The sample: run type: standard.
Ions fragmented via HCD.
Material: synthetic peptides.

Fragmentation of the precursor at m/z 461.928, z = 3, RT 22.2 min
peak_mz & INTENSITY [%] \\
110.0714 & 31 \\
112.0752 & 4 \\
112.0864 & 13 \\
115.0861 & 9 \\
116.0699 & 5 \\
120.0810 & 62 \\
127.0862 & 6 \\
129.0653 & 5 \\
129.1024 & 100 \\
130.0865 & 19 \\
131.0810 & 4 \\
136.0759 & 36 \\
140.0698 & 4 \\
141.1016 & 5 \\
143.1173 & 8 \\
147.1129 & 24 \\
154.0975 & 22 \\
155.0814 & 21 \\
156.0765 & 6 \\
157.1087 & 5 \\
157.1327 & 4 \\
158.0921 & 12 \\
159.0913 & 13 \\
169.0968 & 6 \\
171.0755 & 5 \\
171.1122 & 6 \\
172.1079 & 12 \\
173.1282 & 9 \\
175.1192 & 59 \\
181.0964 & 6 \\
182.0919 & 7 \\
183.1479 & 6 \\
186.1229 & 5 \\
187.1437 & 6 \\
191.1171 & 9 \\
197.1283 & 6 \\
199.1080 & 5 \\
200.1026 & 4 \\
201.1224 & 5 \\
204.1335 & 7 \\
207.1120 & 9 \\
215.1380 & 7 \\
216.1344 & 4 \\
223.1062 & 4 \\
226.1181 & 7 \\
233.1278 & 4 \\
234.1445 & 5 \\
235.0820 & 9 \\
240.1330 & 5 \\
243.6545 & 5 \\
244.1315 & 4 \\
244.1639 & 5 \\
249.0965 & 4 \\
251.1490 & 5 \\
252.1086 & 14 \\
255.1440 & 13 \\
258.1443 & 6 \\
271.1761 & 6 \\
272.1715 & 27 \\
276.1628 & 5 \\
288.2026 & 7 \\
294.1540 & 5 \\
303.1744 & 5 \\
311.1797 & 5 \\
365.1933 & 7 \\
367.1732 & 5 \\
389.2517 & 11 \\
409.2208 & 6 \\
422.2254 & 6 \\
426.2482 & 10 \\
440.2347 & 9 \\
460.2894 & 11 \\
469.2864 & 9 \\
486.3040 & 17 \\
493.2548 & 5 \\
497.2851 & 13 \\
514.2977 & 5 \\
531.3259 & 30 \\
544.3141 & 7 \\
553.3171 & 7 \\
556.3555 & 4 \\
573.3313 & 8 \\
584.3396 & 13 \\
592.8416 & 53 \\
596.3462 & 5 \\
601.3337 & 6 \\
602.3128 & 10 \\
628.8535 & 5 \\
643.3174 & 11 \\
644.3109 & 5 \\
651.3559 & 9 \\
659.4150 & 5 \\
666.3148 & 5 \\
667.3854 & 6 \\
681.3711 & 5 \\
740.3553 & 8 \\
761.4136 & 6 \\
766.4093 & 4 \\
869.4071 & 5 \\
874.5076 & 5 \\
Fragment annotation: 175.12 y1; 592.84 y11++; 486.30 y4; 112.09 imm. R-NH3; 158.09 y1-NH3; 172.11 a2; 389.25 y3; 573.33 y5; 544.31 y10++; 182.09 b2-H2O; 288.20 y2; 226.12 int(APG); 271.18 y2-NH3; 761.41 y7; 311.18 int(PGR); 493.25 b5-NH3; 186.12 y3-H2O++; 243.65 y4++; 874.51 y8; 157.11 y1-H2O; 303.17 b6-H2O++; 200.10 b2
Peptide: QAPGRISTSPTLR (99%)
PTMs: none
Elemental formula: C58H102N20O19
Monoisotopic mass: 1382.7630 Da
Cleavages seen: 9 of 12
Measured neutral mass: 1382.762 Da